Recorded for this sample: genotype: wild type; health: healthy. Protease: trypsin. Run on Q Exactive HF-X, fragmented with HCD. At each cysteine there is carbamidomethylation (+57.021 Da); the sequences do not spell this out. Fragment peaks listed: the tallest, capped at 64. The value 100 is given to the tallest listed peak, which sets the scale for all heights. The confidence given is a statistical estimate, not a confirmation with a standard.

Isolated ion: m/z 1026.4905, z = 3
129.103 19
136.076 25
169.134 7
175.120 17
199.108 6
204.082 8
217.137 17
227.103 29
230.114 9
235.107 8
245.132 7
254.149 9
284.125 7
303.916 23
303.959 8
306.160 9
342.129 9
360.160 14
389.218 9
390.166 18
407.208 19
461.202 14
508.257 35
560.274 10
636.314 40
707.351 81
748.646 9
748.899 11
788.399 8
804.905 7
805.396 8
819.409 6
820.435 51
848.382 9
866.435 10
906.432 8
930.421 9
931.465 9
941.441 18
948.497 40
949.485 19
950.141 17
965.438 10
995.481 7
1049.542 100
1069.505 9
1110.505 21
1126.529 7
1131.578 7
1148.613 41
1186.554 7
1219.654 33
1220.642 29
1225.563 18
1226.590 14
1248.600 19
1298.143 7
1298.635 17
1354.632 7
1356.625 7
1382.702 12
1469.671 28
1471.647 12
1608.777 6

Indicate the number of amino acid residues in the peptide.
Its length is 27 residues.

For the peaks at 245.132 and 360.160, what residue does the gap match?
The difference is 115.028, which corresponds to aspartate (D), residue mass 115.027.

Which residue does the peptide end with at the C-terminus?
Arginine, written R.

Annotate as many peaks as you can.
| m/z | ion |
|---|---|
| 175.120 | y1 |
| 306.160 | y2 |
| 407.208 | y3 |
| 508.257 | y4 |
| 636.314 | y5 |
| 707.351 | y6 |
| 820.435 | y7 |
| 948.497 | y8 |
| 1049.542 | y9 |
| 1148.613 | y10 |
| 1219.654 | y11 |
| 1382.702 | y12 |
| 804.905 | y14++ |
| 245.132 | b2 |
| 360.160 | b3 |
| 819.409 | b7 |
| 906.432 | b8 |
| 1069.505 | b9 |
| 1126.529 | b10 |
| 1354.632 | b12 |
| 1469.671 | b13 |
| 848.382 | b15++ |
| 965.438 | b17++ |
| 931.465 | y8-NH3 |
| 1131.578 | y10-NH3 |
| 217.137 | a2 |
| 199.108 | int(PE-CO) |
| 227.103 | int(PE) |
| 230.114 | int(TQ) |
| 235.107 | int(YA) |
| 342.129 | int(EDP) |
| 389.218 | int(PYK) |
| 390.166 | int(PEY) |
| 461.202 | int(PEYA) |
| 560.274 | int(PEYAV) |
| 136.076 | imm(Y) |

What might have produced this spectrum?
IMDPYKASYGVEDPEYAVTQLAQTTMR
Confidence in the match: very strong

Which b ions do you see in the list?
b2, b3, b7, b8, b9, b10, b12, b13, b15 and b17.

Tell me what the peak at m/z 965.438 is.
m/z 965.438 is b17++: the first 17 residues (IMDPYKASYGVEDPEYA), charge 2+.

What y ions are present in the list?
y1, y2, y3, y4, y5, y6, y7, y8, y9, y10, y11, y12 and y14.

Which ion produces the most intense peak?
The m/z 1049.542 peak is y9, meaning the last 9 residues (TQLAQTTMR), charge 1+.